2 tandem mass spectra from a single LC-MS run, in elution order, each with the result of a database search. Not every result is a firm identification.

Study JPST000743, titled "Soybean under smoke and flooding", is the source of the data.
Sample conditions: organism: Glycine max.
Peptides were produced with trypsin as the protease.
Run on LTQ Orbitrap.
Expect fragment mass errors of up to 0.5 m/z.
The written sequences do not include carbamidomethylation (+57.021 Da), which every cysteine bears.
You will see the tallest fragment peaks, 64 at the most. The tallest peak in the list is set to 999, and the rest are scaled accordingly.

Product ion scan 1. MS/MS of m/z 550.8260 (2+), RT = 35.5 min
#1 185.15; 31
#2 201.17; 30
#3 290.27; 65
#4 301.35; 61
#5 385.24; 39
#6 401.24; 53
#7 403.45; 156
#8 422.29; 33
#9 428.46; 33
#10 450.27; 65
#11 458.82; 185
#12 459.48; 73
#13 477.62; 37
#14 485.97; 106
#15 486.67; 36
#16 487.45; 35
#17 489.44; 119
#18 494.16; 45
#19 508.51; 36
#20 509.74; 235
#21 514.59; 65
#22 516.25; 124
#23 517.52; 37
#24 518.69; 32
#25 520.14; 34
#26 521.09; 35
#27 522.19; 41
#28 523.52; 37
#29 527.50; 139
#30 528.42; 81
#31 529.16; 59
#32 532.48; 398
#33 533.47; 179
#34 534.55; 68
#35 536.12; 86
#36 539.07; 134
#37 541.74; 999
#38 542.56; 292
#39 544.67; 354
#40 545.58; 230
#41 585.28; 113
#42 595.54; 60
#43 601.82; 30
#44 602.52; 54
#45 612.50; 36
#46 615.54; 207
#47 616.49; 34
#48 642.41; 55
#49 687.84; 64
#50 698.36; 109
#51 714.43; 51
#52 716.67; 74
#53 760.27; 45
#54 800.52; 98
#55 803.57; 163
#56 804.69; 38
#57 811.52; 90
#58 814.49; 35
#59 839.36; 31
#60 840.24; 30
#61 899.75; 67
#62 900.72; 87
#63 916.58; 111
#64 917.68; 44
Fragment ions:
b2: 185.15
b4: 385.24
y8^2: 458.82
y4: 489.44
precursor-H2O^2: 541.74
b6-NH3: 595.54
y5: 602.52
b6: 612.50
y6: 716.67
y7: 803.57
y7 iso1: 804.69
y8: 916.58
y8 iso1: 917.68
Sequences that fit:
- LALSNINSLR, probability 65%

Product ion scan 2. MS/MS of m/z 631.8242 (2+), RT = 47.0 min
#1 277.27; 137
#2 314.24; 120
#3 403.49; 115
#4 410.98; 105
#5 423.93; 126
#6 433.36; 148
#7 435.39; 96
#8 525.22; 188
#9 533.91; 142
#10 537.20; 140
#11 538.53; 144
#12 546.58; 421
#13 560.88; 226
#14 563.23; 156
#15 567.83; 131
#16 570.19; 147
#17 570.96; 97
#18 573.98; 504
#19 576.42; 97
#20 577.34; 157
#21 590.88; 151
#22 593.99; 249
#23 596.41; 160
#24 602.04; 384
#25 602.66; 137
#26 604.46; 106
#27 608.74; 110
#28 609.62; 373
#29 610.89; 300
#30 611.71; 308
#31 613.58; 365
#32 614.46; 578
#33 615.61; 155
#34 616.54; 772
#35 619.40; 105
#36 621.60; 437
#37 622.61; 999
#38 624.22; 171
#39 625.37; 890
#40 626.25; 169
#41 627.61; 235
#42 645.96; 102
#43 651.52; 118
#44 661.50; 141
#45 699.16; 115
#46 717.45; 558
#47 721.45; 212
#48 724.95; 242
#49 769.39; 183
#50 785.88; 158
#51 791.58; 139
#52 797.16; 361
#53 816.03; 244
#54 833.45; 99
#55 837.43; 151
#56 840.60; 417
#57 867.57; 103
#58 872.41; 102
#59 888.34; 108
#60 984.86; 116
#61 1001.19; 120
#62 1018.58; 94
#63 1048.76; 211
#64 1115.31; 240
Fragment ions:
b4: 433.36
b5: 546.58
precursor-H2O^2: 622.61
b6: 661.50
y6: 717.45
y9: 1048.76
Sequences that fit:
- ITAFLDPDGWK, probability 25%